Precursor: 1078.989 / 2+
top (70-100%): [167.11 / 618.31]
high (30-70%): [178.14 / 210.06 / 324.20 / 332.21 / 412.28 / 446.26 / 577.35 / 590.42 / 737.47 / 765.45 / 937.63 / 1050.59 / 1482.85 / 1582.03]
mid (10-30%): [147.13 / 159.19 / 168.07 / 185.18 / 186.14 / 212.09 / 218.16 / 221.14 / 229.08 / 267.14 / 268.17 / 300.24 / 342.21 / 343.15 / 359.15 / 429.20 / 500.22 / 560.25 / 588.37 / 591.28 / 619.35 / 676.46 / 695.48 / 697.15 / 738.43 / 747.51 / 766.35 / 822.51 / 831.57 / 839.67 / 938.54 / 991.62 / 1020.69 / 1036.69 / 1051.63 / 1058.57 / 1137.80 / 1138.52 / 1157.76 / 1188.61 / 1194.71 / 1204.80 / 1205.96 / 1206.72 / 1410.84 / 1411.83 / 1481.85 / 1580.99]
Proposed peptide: FFEH[Carbamidomethyl]FGDLSSADAVMNNAK
Certainty: 0.45
Other contenders: [Carbamidomethyl]-FFEHFGDLSSADAVMNNAK 0.15; FFE[Carbamidomethyl]HFGDLSSADAVMNNAK 0.15; something else 0.25
These differ only in where the modification sits.
Precursor neutral mass: 2155.963 Da
Peak annotations (top candidate): y1 147.13 | y2 218.16 | a2 267.14 | y3 332.21 | y4 446.26 | y5 577.35 | a4 590.42 | b4 618.31 | b4 iso1 619.35 | y6 676.46 | y14^2+ or b12-H2O^2+ 697.15 | a5 737.47 | y7 747.51 | b5 765.45 | b5 iso1 766.35 | b6 822.51 | b7 937.63 | b7 iso1 938.54 | y10 1020.69 | b8 1050.59 | b8 iso1 1051.63 | b9 1137.80 | b10-H2O 1206.72 | b12 1410.84 | b12 iso1 1411.83 | b13 1481.85 | b14 1580.99 | b14 iso1 1582.03

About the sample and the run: The proteins were cleaved with trypsin. Fragmentation method: HCD. Fragments were measured at unit resolution, so match them within 0.5 m/z.